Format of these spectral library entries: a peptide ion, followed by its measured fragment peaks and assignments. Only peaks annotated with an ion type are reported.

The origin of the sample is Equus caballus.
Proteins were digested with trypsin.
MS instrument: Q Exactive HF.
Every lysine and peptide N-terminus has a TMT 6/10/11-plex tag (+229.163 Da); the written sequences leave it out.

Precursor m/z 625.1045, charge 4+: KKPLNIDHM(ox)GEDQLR
110.07 848 (imm. H)
158.09 72 (y1-17)
175.12 275 (y1)
225.10 52 (int DH-28)
230.17 160 (cleaved tag)
253.09 44 (int DH)
288.20 46 (y2)
315.57 39 (b2^3)
385.61 45 (b4^3)
416.26 342 (y3)
423.63 182 (b5^3)
461.32 44 (b6^3)
469.23 149 (y8-64^2)
472.85 93 (b2^2)
499.66 999 (b7^3)
501.23 51 (y8^2)
531.29 127 (y4)
545.35 215 (b8^3)
577.91 56 (b4^2)
587.43 42 (b1)
609.11 318 (p-64^4)
609.36 335 (p-64^4 isotope)
634.94 299 (b5^2)
660.33 71 (y5)
691.48 60 (b6^2)
717.35 629 (y6)
748.99 952 (b7^2)
800.39 541 (y7-64)
817.52 44 (b8^2)
864.39 81 (y7)
937.45 185 (y8-64)
1052.47 73 (y9-64)
ID confidence: 99%

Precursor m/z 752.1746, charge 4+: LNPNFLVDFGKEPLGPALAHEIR
110.07 81 (imm. H)
120.08 999 (imm. F)
141.10 50 (int PA-28)
155.08 55 (int GP)
169.10 66 (int PA)
175.12 136 (y1)
212.10 176 (int NP)
226.12 50 (int GPA)
230.17 432 (cleaved tag)
288.20 201 (y2)
315.26 60 (a1)
343.25 170 (b1)
453.76 69 (y8^2)
457.30 780 (b2)
482.27 50 (y9^2)
544.33 108 (int GKE)
554.30 163 (y4)
625.34 198 (y5)
640.40 54 (a4)
668.39 754 (b4)
677.38 64 (int DFGK)
691.40 84 (int FGKE)
738.43 148 (y6)
787.47 187 (a5)
809.46 81 (y7)
815.46 596 (b5)
859.00 187 (y14^2)
906.51 210 (y8)
917.02 75 (b12^2)
917.52 109 (b12^2 isotope)
928.54 196 (b6)
932.53 223 (y15^2)
963.54 300 (y9)
990.05 298 (y16^2)
1039.58 253 (y17^2)
1076.62 71 (y10)
1096.12 72 (y18^2)
1142.64 78 (b8)
1173.67 291 (y11)
1302.71 50 (y12)
ID confidence: 99%

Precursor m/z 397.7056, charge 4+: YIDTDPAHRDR
110.07 630 (imm. H)
112.09 35 (imm. R-17)
136.08 37 (imm. Y)
141.10 86 (int PA-28)
169.10 38 (int PA)
175.12 350 (y1)
189.09 52 (int DT-28)
199.07 93 (int DT-18)
217.08 44 (int DT)
230.17 681 (cleaved tag)
251.14 52 (y6^3)
283.64 91 (y4-17^2)
290.15 47 (y2)
292.16 86 (y4^2)
319.16 41 (y5-17^2)
327.67 158 (y5^2)
365.24 211 (a1)
367.20 90 (y6-18^2)
367.69 123 (y6-17^2)
376.20 999 (y6^2)
393.23 614 (b1)
429.22 45 (y3-17)
433.71 38 (y7^2)
478.32 71 (a2)
484.24 43 (y8^2)
506.32 255 (b2)
566.28 91 (y4-17)
577.28 120 (int PAHRD)
621.34 277 (b3)
637.32 111 (y5-17)
704.38 51 (b4-18)
ID confidence: 99%

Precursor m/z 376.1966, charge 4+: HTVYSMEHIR
110.07 653 (imm. H)
136.08 999 (imm. Y)
158.09 50 (y1-17)
175.12 356 (y1)
184.12 187 (b1^2)
213.13 118 (y3^2)
223.11 106 (int YS-28)
223.16 84 (int HI-28)
225.64 90 (b2-18^2)
230.17 792 (cleaved tag)
234.64 74 (b2^2)
249.10 66 (int EH-18)
251.10 63 (int YS)
251.15 54 (int HI)
267.11 69 (int EH)
271.18 52 (y2-17)
275.17 55 (b3-18^2)
288.20 284 (y2)
339.23 123 (a1)
367.23 389 (b1)
386.69 67 (y6^2)
398.15 36 (int MEH)
400.22 55 (b5-18^2)
408.23 57 (y3-17)
425.26 297 (y3)
440.28 34 (a2)
450.27 99 (b2-18)
468.28 154 (b2)
485.18 48 (int SMEH)
536.29 66 (y4-18)
549.33 56 (b3-18)
554.30 210 (y4)
567.34 98 (b3)
685.34 132 (y5)
754.37 40 (y6-18)
772.38 303 (y6)
799.43 31 (b5-18)
935.44 60 (y7)
ID confidence: 99%

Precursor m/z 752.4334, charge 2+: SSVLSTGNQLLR
112.09 76 (imm. R-17)
158.09 82 (y1-17)
175.12 726 (y1)
230.17 999 (cleaved tag)
271.18 68 (y2-17)
288.20 62 (y2)
289.21 96 (a1)
317.20 216 (b1)
376.24 87 (a2)
404.23 176 (b2)
475.31 137 (a3)
503.30 253 (b3)
616.39 273 (b4)
700.41 72 (y6)
703.42 158 (b5)
743.43 154 (p-18^2)
888.49 158 (y8)
975.53 157 (b8)
1001.57 195 (y9)
1100.64 99 (y10)
1103.60 89 (b9)
1187.67 176 (y11)
1216.68 85 (b10)
ID confidence: 99%